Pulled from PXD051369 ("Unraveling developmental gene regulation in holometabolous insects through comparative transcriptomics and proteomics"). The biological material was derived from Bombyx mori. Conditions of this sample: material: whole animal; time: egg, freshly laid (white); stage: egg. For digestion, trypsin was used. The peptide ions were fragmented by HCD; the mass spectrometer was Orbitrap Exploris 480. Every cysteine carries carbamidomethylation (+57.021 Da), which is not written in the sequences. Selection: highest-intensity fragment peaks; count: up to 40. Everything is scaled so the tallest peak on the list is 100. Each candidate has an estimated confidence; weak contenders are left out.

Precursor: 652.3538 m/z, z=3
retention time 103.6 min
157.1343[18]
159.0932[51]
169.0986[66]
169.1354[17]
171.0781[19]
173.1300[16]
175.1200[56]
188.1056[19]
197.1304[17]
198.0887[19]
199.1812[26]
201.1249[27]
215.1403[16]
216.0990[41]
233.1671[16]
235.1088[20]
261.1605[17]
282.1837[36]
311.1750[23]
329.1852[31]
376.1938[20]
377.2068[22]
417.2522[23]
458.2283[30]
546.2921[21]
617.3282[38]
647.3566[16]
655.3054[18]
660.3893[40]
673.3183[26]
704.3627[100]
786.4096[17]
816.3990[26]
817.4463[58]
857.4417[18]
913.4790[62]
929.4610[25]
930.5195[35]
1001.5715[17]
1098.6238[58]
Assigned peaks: y4 = 417.2522, y5 +E = 546.2921, y6 +A = 617.3282, y7 +S = 704.3627, y8 +L = 817.4463, y10 +AL = 1001.5715, y11 +P = 1098.6238, b2 +NT = 216.0990, b3 +I = 329.1852, b4 +E = 458.2283, b6 +SQ = 673.3183, b7 +I = 786.4096, b8 +A = 857.4417, y2-NH3 = 201.1249, b2-H2O = 198.0887, b3-H2O = 311.1750, b6-H2O = 655.3054, a2 = 188.1056, internal AP = 169.0986, internal TI-H2O = 197.1304, internal TI = 215.1403, internal IAP = 282.1837
Potential peptides:
  NTIESQIAPALLSAEAQAK, firm
Share of listed intensity explained: 59%
Bond coverage: 12 of 18
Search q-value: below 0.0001
Organism: Bombyx mori
Measured neutral mass: 1954.040 Da
Residues the ladder does not order: N1-T2, S5-Q6, A10-L11, A16-K19